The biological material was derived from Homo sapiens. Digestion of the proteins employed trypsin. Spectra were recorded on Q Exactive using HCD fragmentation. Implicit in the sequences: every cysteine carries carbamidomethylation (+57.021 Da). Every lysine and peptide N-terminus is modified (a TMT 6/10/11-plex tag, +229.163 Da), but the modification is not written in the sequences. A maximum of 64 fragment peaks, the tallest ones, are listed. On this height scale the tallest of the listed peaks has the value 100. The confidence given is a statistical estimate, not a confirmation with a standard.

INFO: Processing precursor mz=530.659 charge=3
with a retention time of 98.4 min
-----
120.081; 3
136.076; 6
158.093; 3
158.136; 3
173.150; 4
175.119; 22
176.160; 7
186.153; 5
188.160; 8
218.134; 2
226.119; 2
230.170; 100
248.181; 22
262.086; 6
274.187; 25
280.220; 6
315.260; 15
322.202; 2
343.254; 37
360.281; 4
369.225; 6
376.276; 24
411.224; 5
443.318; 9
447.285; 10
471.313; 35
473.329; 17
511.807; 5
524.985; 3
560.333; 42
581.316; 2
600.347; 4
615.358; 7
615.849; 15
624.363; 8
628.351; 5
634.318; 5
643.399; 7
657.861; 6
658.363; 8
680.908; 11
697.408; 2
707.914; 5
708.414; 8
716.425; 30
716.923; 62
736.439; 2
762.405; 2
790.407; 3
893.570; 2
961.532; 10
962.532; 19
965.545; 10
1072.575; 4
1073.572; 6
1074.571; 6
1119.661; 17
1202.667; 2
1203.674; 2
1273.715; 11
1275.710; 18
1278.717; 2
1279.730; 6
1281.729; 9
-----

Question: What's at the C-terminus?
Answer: Lysine (K).

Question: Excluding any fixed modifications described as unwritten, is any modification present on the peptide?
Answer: No, there is none to report.

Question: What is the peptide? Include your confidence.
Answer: LQPECKK, probable, 95%

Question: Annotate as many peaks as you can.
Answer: {"y1 +K": 376.276, "y3 +CK": 893.570, "y3 2+": 447.285, "y4 2+ +E": 511.807, "y5 +P": 1119.661, "y5 2+": 560.333, "y6 2+ +Q": 624.363, "b1 +L": 343.254, "b2 +Q": 471.313, "b4 +PE": 697.408, "y6-H2O 2+": 615.358, "y6-NH3 2+": 615.849, "a1": 315.260, "a2": 443.318, "p-NH3 3+": 524.985, "tag ion": 230.170}

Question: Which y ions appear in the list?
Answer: y1, y3, y4, y5 and y6.

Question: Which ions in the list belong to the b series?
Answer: b1, b2 and b4.

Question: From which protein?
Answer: Golgi apparatus protein 1 (GLG1, Q92896), residues 1104 to 1110.